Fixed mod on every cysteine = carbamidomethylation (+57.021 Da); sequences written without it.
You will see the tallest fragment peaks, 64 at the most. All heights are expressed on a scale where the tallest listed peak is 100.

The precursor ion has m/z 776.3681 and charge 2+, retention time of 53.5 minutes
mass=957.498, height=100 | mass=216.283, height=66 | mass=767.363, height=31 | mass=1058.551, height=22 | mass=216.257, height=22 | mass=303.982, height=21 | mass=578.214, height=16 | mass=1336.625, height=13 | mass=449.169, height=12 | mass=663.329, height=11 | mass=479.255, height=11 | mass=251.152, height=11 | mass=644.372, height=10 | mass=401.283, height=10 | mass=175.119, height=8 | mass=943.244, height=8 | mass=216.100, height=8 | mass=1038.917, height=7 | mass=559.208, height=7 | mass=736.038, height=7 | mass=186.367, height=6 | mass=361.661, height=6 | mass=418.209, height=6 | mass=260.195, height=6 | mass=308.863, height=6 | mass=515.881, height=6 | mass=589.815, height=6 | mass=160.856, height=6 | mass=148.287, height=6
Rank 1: QSDYTPTDQDLLR (prob. 99%)
Formula: C65H102N18O26 | Precursor error: +0.2 ppm | Backbone bonds with an ion: 6 of 12 | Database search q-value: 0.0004
Peak identities:
175.12 → y1
216.10 → b2
401.28 → y3
479.26 → y8++
578.21 → b5-NH3
644.37 → y5
767.36 → prec-H2O++
957.50 → y8
1058.55 → y9
1336.63 → y11

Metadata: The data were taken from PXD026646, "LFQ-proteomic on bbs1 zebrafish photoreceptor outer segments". The sample was taken from Danio rerio. Digest: trypsin. Acquisition details: instrument Q Exactive HF, fragmentation HCD.